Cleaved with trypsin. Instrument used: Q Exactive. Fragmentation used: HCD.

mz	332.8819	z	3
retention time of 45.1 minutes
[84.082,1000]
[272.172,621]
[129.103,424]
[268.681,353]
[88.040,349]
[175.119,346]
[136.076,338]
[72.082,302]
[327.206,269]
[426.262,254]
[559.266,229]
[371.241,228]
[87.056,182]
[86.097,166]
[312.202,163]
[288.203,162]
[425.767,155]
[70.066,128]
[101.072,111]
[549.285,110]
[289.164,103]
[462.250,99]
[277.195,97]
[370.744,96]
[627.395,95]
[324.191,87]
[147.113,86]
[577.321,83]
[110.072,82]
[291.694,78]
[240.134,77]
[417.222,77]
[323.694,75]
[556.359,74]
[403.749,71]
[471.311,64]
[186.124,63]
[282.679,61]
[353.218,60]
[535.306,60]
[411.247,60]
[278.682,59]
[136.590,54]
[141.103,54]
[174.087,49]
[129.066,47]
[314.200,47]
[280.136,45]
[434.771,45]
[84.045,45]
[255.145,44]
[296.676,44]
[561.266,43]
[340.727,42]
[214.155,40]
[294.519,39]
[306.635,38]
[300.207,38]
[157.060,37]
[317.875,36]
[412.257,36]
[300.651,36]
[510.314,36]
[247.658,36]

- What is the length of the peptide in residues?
  Length: 8 residues.

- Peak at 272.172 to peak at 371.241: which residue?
  The two peaks differ by 99.069; this matches valine (V), residue mass 99.068.

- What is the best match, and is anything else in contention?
  1. KQLAK(cam)VPR (confidence 0.90)

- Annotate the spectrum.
  84.082 -> imm K-NH3 | 272.172 -> y2 | 175.119 -> y1 | 72.082 -> imm V | 327.206 -> precursor-NH3+++ | 426.262 -> y7-NH3++ | 371.241 -> y3 | 86.097 -> imm L/I | 70.066 -> imm P | 101.072 -> imm Q | 370.744 -> y6++ | 627.395 -> y5 | 240.134 -> b2-NH3 | 556.359 -> y4 | 186.124 -> y3++ | 353.218 -> b3-NH3 | 278.682 -> y4++ | 136.590 -> y2++ | 314.200 -> y5++ | 434.771 -> y7++ | 84.045 -> imm Q-NH3 | 255.145 -> y2-NH3

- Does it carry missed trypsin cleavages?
  Yes, 1; the enzyme did not cut after K1.

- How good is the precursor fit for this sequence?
  That is an error of -0.1 ppm, since the calculated m/z is 332.8819.